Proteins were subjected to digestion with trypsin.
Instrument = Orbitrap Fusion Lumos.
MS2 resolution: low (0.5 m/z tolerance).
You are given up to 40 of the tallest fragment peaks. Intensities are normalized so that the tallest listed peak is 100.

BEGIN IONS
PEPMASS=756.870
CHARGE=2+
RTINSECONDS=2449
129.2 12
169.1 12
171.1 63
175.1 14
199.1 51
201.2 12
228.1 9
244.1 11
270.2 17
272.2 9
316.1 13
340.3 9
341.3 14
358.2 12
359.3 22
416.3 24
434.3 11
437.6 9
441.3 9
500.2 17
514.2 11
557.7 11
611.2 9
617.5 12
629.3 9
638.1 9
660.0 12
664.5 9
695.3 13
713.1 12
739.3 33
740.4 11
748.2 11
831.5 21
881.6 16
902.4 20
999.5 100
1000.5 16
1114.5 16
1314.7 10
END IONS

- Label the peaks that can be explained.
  {"y1 +R": 175.1, "y2 +P": 272.2, "y3 +S": 359.3, "y8": 831.5, "y8(2+)": 416.3, "y9 +A": 902.4, "y10 +P": 999.5, "y10(2+)": 500.2, "y11 +D": 1114.5, "y11(2+)": 557.7, "y13 +AE": 1314.7, "b2 +VV": 199.1, "b3 +A": 270.2, "b5 +ED": 514.2, "b6 +P": 611.2, "b8 +AG": 739.3, "a2": 171.1, "b8 isotope": 740.4, "y10 isotope": 1000.5}

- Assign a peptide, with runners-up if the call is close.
  VVAEDPAGNTAESPR
Conf.: confident, 99%
Lower-ranked matches: none

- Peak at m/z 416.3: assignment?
  Ion y8(2+) is the peak at m/z 416.3: the last 8 residues (GNTAESPR), charge 2+.

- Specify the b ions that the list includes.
  b2, b3, b5, b6 and b8.

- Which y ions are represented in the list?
  y1, y2, y3, y8, y9, y10, y11 and y13.

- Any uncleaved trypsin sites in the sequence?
  Missed sites: 0.